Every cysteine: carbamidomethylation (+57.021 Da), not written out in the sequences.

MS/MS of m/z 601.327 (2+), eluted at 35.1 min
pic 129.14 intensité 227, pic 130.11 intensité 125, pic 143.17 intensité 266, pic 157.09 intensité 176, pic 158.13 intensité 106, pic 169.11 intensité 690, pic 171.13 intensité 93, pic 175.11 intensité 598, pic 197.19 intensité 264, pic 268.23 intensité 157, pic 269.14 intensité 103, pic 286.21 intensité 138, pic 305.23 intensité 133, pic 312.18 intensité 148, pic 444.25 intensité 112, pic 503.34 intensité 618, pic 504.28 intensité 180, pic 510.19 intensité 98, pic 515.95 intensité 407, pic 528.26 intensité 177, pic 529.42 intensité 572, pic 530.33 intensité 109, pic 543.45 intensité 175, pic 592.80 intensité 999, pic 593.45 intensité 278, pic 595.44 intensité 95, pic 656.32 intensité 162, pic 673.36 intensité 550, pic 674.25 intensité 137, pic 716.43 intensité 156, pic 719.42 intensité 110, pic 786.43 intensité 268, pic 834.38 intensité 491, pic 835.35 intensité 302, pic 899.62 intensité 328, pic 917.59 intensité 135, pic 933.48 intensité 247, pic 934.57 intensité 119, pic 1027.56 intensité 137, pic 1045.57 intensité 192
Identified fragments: 129.14 is a1 | 157.09 is y1-18 | 175.11 is y1 | 268.23 is b2-17 | 286.21 is y2-17 | 529.42 is y4 | 530.33 is y4 13C | 592.80 is prec-18(2+) | 656.32 is b5-17 | 673.36 is b5 | 674.25 is b5 13C | 786.43 is b6 | 899.62 is b7 | 917.59 is y7 | 1027.56 is b8 | 1045.57 is y8
Candidate sequences:
1) RQCLDLLQR | confident, 99%
Modified residues: only the fixed ones
Molecular formula: C49H88N18O15S
Calculated monoisotopic mass: 1200.6397 Da
Explained intensity: 47%
Backbone bonds with an ion: 6 of 8
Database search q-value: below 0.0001
Protein: Helix-turn-helix motif (MSMEG_5136, A0R2J4)
Species: Mycolicibacterium smegmatis
Residues whose order the peaks leave open: C3-D5

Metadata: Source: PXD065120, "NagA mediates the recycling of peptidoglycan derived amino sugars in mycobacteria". Sample: Mycolicibacterium smegmatis. The sample: material: whole cells; medium: Middlebrook 7H9; time: mid-exponential phase (OD600 0.8); genotype: nagA deletion mutant. Proteolytic enzyme: trypsin. Source instrument: Orbitrap Fusion. MS2 resolution: low (0.5 m/z tolerance).